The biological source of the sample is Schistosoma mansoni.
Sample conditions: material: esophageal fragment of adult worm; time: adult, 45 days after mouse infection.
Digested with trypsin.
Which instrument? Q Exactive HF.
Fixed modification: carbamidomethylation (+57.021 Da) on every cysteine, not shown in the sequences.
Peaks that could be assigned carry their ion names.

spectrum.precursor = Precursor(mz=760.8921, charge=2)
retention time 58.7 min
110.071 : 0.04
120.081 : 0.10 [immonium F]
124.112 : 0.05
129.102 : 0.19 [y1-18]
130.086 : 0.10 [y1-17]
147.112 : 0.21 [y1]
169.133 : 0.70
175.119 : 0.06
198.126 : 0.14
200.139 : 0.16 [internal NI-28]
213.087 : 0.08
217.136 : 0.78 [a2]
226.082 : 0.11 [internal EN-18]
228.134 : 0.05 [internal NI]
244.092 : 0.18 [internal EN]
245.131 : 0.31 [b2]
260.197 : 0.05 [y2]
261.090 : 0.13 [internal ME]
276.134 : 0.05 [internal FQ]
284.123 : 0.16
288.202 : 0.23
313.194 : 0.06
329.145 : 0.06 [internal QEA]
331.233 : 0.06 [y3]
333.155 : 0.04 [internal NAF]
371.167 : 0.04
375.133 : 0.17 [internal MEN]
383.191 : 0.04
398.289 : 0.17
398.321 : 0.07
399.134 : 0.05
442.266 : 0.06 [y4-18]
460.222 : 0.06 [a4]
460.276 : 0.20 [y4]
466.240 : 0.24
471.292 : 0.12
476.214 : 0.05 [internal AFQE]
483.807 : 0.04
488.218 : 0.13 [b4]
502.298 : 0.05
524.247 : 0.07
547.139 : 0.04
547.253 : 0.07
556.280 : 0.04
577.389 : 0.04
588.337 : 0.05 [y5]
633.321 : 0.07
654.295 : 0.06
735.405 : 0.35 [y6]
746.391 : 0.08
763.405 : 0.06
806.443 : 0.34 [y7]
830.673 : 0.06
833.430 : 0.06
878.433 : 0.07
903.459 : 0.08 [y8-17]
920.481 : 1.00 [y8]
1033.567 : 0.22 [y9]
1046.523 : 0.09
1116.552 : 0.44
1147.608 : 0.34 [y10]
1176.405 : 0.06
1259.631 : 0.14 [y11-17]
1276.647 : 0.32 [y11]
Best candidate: IMENINAFQEAIK [0.99]
Precursor error: -0.5 ppm; Precursor neutral mass: 1519.770 Da
Further peaks fit a co-eluting peptide: ASGHLPTVDVSVPDASLGGDLSGK (3+), giving b5 466.24, y7 633.32, b8 763.41, y9 833.43, b9 878.43, y12 1116.55